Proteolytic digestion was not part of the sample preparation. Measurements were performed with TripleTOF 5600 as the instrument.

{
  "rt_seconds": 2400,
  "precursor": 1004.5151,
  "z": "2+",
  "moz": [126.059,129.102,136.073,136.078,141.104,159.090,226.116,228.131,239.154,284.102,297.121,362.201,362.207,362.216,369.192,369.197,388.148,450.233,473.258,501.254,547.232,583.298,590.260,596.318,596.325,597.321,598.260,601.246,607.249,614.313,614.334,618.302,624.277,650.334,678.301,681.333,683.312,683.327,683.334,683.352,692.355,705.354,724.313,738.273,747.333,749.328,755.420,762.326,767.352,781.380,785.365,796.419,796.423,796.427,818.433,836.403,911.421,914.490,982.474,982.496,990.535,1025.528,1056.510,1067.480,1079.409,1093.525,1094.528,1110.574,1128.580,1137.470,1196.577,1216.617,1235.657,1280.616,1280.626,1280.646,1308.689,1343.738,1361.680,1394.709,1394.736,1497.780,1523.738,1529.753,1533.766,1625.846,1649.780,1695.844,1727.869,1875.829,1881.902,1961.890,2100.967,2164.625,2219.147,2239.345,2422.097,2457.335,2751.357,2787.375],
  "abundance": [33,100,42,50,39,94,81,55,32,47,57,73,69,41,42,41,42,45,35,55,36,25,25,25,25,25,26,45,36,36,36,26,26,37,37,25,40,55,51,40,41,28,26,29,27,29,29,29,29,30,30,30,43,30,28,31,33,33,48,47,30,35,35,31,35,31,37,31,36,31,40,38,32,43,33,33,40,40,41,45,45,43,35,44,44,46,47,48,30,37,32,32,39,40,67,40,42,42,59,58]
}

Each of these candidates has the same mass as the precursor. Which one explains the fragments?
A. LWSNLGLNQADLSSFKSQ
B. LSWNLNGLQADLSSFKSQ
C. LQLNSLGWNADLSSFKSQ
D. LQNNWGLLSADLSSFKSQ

Answer: B (LSWNLNGLQADLSSFKSQ). Count the b and y ions that match: 10 for A, 12 for B, 6 for C and 6 for D.

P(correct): 99%
Fragment assignments:
immonium W 159.090
y3 362.201
b3-H2O 369.192
b4 501.254
y5 596.318
b5-NH3 597.321
b5 614.334
y6 683.334
b7 785.365
y7 796.419
y8 911.421
y9 982.474
y10-NH3 1093.525
y10-NH3 13C 1094.528
y10 1110.574
y12 1280.646
b12-NH3 1308.689
y13 1394.709